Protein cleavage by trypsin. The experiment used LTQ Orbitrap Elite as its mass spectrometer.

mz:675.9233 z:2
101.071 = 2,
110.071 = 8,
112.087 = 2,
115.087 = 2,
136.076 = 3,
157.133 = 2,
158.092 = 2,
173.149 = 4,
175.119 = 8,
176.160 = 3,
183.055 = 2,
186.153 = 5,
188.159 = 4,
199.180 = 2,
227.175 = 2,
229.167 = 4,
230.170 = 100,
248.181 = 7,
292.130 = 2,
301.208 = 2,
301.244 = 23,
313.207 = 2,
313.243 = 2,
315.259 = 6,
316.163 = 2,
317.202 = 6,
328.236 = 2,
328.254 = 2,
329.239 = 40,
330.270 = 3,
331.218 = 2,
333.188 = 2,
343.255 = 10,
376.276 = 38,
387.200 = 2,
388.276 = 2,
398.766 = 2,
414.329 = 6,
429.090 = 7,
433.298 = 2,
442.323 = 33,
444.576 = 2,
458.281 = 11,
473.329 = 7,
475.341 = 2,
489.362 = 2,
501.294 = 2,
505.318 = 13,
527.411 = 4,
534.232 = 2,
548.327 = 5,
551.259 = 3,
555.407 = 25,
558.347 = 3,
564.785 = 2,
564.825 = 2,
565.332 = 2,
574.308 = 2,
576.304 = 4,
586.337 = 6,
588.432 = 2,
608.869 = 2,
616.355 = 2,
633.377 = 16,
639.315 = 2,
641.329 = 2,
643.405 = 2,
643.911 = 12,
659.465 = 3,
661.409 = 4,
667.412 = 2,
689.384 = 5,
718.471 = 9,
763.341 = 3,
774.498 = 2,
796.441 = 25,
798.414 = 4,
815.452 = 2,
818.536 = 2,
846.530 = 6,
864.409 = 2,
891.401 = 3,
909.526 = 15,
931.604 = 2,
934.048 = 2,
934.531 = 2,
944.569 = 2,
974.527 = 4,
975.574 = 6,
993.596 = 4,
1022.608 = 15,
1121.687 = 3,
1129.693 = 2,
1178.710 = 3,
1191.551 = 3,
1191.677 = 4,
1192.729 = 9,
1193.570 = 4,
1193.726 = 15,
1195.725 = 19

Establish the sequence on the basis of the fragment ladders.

The neutral mass is 1349.832 Da for the 2+ precursor at m/z 675.9233.

Start at 19.018 (water plus a proton) and follow the y series from the C-terminus:
y1 376.276: +357.258 = K(+229.16)
y2 505.318: +129.042 = E
y3 633.377: +128.059 = Q
y4 796.441: +163.064 = Y
y5 909.526: +113.085 = L/I
y6 1022.608: +113.082 = L/I
The gap from the last y ion to the whole peptide (MH+) is 328.23, which corresponds to V with the terminal +229.16

The b ions, taken from the N-terminus, build up from a proton (1.007):
b1 329.239: +328.232 = V with the terminal +229.16
b2 442.323: +113.084 = L/I
b3 555.407: +113.084 = L/I
b4 718.471: +163.064 = Y
b5 846.530: +128.059 = Q
b6 975.574: +129.044 = E
From the last b ion to the whole peptide (MH+, less water): 357.25 = K(+229.16)

Matched peptide: (+229.16)-VIIYQEK(+229.16). Calculated mass: 1349.832 Da. The masses do not tell L from I, so that choice is not read from the ladders.

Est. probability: 99%
Peak assignments: 101.071: Q immonium, 136.076: Y immonium, 199.180: internal II-CO, 227.175: internal II, 230.170: whole tag, 292.130: internal YQ, 301.244: a1, 329.239: b1, 376.276: y1, 414.329: a2, 442.323: b2, 505.318: y2, 527.411: a3, 555.407: b3, 616.355: y3-NH3, 633.377: y3, 667.412: parent-NH3^2+, 718.471: b4, 796.441: y4, 818.536: a5, 846.530: b5, 909.526: y5, 975.574: b6, 1022.608: y6